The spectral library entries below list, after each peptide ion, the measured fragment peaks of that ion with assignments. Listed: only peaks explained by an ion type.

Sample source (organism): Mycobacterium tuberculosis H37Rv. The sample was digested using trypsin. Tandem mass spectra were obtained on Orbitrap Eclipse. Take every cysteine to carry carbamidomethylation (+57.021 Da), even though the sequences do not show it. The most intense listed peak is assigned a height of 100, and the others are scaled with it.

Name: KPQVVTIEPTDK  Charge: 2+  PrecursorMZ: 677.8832
129.102; 35 <y1-H2O>
147.113; 36 <y1>
226.156; 34 <b2>
262.140; 25 <y2>
314.133; 14 <int PTD>
325.188; 26 <int PQV>
442.232; 14 <y4-H2O>
453.283; 13 <b4>
460.241; 100 <y4>
552.355; 16 <b5>
613.836; 43 <y11^2>
668.879; 59 <p-H2O^2>
669.376; 71 <p-NH3^2>
766.489; 18 <b7>
803.421; 32 <y7>
895.529; 46 <b8>
902.486; 41 <y8>
1001.550; 33 <y9>
1112.597; 15 <y10-NH3>
1129.613; 28 <y10>
1226.651; 26 <y11>
Conf.: near certain

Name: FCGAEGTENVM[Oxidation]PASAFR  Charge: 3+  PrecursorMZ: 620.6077
120.080; 16 <imm. F>
129.066; 4 <int GA>
175.118; 12 <y1>
187.071; 5 <int EG>
308.109; 6 <b2>
322.187; 5 <y2>
324.677; 10 <y6^2>
327.169; 3 <int PASA>
365.131; 4 <b3>
480.259; 9 <y4>
551.293; 7 <y5>
565.208; 5 <b5>
648.348; 100 <y6>
705.261; 5 <b7-H2O>
731.385; 17 <y7-CH4SO>
795.382; 18 <y7>
830.453; 4 <y8-CH4SO>
834.301; 5 <b8-H2O>
852.319; 8 <b8>
944.498; 4 <y9-CH4SO>
949.340; 6 <b9-NH3>
966.364; 11 <b9>
Conf.: near certain

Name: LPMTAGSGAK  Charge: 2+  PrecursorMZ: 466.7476
129.102; 10 <y1-H2O>
130.086; 5 <y1-NH3>
147.113; 8 <y1>
183.150; 14 <a2>
201.106; 34 <int PM-CO>
201.124; 3 <y2-NH3>
211.144; 9 <b2>
229.101; 15 <int PM>
275.172; 7 <y3>
330.149; 7 <int PMT>
362.203; 6 <y4>
401.201; 26 <y9-H2O^2>
410.206; 70 <y9^2>
419.226; 18 <y5>
490.263; 24 <y6>
573.303; 9 <y7-H2O>
591.311; 100 <y7>
704.341; 11 <y8-H2O>
722.351; 84 <y8>
768.380; 5 <b9-H2O>
801.397; 4 <y9-H2O>
819.403; 39 <y9>
Conf.: near certain